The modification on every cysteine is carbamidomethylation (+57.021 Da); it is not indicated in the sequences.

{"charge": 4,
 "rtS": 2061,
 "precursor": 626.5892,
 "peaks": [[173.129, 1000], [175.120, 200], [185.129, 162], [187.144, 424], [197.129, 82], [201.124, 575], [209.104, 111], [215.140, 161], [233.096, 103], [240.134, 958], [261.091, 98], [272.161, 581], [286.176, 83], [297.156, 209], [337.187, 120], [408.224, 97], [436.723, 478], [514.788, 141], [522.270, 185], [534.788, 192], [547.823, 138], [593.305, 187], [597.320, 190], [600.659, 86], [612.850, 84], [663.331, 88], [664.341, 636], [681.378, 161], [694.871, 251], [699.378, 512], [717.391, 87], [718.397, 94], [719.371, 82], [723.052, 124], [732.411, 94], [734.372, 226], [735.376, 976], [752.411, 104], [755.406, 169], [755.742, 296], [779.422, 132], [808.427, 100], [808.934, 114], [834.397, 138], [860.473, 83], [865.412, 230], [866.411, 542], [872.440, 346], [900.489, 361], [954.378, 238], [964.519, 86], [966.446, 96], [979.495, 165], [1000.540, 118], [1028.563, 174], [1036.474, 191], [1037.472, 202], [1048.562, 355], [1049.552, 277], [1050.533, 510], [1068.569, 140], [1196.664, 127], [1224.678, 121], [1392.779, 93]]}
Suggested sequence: PAAPAPAQPARPAAPAPVHAAAPSYR - 99%
Mods: none | Theoretical neutral mass: 2502.3244 Da | Share of listed intensity explained: 48% | Protein: Twitching motility protein (MXAN_6705, Q1CXQ1) | Protein positions: 113-138 | Species: Myxococcus xanthus | Observed mass: 2502.328 Da | Order not fixed by the main ion series: P1-A3, P6-A7, P9-R11, P12-A13, A14-A16, P17-V18, P23-Y25
Interpreted peaks: y1 at 175.120; y4 at 522.270; y5 at 593.305; y5++ at 297.156; y6 at 664.341; y7 at 735.376; y8 at 872.440; y8++ at 436.723; y10 at 1068.569; y10++ at 534.788; y18++ at 900.489; y18+++ at 600.659; y19++ at 964.519; y21++ at 1048.562; y21+++ at 699.378; y22+++ at 723.052; y23+++ at 755.406; b3 at 240.134; b4 at 337.187; b5 at 408.224; b11 at 1028.563; b11++ at 514.788; b13 at 1196.664; b16++ at 718.397; int(PV) at 197.129; int(HA) at 209.104; y23+++ 13C at 755.742

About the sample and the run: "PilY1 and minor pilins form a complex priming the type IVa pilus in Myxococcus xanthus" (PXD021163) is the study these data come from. The sample material stems from Myxococcus xanthus DK 1622. Recorded for this sample: strain: DK1622 derivative. Enzymatic digestion was performed using trypsin. The mass spectrometer was Q Exactive.